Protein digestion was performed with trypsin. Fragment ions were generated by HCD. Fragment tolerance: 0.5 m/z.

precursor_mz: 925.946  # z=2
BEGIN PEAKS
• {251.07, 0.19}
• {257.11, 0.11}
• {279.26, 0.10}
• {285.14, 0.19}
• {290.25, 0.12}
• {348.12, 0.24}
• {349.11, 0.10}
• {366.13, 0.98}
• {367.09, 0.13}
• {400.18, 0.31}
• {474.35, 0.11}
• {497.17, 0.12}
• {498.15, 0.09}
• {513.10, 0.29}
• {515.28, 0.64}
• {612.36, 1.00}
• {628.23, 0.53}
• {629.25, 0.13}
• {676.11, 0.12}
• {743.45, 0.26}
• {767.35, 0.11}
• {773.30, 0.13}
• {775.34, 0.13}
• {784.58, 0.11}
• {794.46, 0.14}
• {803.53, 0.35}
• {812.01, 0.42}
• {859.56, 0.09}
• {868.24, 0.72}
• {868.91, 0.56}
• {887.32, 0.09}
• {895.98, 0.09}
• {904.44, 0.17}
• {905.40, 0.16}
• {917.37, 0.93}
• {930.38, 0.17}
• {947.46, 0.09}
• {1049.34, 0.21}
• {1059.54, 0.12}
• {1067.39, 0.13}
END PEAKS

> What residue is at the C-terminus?
Arginine, symbol R.

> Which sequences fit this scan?
DIHFDFEYLRPQDR
Confidence: secure

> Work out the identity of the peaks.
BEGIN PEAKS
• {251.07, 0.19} [?]
• {257.11, 0.11} [?]
• {279.26, 0.10} [?]
• {285.14, 0.19} [?]
• {290.25, 0.12} [y2]
• {348.12, 0.24} [b3-H2O]
• {349.11, 0.10} [?]
• {366.13, 0.98} [b3]
• {367.09, 0.13} [b3 M+1]
• {400.18, 0.31} [y3-H2O]
• {474.35, 0.11} [y7²⁺]
• {497.17, 0.12} [y4-H2O]
• {498.15, 0.09} [?]
• {513.10, 0.29} [b4]
• {515.28, 0.64} [y4]
• {612.36, 1.00} [y9²⁺]
• {628.23, 0.53} [b5]
• {629.25, 0.13} [b5 M+1]
• {676.11, 0.12} [?]
• {743.45, 0.26} [y11²⁺]
• {767.35, 0.11} [y6-NH3]
• {773.30, 0.13} [?]
• {775.34, 0.13} [b6]
• {784.58, 0.11} [?]
• {794.46, 0.14} [?]
• {803.53, 0.35} [?]
• {812.01, 0.42} [y12²⁺]
• {859.56, 0.09} [y13-H2O²⁺]
• {868.24, 0.72} [y13²⁺]
• {868.91, 0.56} [?]
• {887.32, 0.09} [?]
• {895.98, 0.09} [?]
• {904.44, 0.17} [b7]
• {905.40, 0.16} [?]
• {917.37, 0.93} [precursor-H2O²⁺]
• {930.38, 0.17} [?]
• {947.46, 0.09} [y7]
• {1049.34, 0.21} [b8-H2O]
• {1059.54, 0.12} [?]
• {1067.39, 0.13} [b8]
END PEAKS